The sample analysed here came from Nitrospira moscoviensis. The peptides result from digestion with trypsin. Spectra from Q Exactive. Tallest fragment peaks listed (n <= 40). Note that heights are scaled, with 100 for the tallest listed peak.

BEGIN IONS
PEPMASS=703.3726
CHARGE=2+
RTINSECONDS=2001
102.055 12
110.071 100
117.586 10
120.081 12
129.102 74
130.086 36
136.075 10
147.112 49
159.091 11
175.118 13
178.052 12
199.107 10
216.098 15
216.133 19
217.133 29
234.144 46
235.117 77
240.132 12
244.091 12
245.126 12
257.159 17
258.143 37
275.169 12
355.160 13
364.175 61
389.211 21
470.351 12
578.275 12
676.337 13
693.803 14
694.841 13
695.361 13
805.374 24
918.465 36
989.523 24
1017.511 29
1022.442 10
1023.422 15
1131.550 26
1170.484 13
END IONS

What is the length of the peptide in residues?
The peptide has 11 residues.

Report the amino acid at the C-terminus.
It is lysine (K).

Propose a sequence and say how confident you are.
LNRYEELVNQK
Confidence: 99%

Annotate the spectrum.
y1 147.112
y2 275.169
y3 389.211
b5 676.337
b6 805.374
b7 918.465
y1-H2O 129.102
y1-NH3 130.086
y2-H2O 257.159
y2-NH3 258.143
immonium E 102.055
immonium Y 136.075